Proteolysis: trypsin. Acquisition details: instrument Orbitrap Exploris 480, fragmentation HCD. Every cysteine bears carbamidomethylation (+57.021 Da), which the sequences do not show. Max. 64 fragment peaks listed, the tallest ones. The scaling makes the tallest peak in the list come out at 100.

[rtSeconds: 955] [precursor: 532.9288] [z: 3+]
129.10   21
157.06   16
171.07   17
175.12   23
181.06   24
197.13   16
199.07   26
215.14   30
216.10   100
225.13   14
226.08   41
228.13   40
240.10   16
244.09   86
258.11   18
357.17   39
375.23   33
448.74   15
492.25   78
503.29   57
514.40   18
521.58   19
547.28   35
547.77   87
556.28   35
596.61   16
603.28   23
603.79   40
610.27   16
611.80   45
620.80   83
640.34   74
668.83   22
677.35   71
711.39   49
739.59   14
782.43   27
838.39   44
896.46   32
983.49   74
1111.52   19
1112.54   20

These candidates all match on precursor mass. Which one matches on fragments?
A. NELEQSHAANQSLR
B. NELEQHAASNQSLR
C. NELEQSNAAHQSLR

The answer is C. In terms of matched b and y ions, the counts are 12 for A, 10 for B and 14 for C.

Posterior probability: 0.99
Ions assigned: 175.12: y1, 216.10: a2, 226.08: b2-H2O, 240.10: internal EQ-H2O, 244.09: b2, 258.11: internal EQ, 357.17: b3, 375.23: y3, 448.74: y8++, 492.25: y9++, 503.29: y4, 547.28: y10-H2O++, 547.77: y10-NH3++, 556.28: y10++, 611.80: y11-H2O++, 620.80: y11++, 668.83: y12-NH3++, 677.35: y12++, 711.39: y6, 782.43: y7, 896.46: y8, 983.49: y9